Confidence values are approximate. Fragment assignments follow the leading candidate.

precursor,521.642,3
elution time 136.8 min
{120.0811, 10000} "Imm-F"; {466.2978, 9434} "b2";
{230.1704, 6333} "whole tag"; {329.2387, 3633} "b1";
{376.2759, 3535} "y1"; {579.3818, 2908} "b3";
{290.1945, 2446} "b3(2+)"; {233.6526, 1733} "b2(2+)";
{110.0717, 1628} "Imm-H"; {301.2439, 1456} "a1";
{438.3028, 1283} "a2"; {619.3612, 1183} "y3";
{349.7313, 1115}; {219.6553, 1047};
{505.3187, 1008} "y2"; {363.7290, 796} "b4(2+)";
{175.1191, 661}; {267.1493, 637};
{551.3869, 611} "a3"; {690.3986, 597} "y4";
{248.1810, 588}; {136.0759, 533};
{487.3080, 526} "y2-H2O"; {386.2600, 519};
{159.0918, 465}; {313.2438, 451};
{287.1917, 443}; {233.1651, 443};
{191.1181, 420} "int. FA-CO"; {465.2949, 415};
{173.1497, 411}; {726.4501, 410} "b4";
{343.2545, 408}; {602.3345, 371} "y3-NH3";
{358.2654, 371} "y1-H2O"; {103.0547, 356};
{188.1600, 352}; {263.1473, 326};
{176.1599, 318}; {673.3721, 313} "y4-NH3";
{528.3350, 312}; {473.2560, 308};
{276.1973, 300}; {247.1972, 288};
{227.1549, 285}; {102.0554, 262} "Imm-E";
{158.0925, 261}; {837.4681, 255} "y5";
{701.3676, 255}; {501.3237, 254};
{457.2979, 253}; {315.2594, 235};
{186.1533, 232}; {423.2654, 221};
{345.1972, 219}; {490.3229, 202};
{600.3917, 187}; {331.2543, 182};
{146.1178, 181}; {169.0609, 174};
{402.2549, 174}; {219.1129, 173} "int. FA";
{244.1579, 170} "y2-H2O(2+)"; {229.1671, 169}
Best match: [TMT6plex]-VHLFFANEK[TMT6plex]
Match confidence: very strong
Calculated monoisotopic mass: 1561.9022 Da; Matched intensity: 79%; Bonds covered: 8 of 8; Measured neutral mass: 1561.904 Da; Stretches of unproven order: none

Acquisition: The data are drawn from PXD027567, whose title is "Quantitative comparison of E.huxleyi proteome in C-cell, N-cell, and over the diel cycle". Taxon: Emiliania huxleyi. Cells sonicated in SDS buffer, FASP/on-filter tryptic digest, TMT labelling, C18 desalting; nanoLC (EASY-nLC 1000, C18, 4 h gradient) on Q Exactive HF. Proteolysis: trypsin. Precursors were fragmented using HCD; instrument: Q Exactive HF.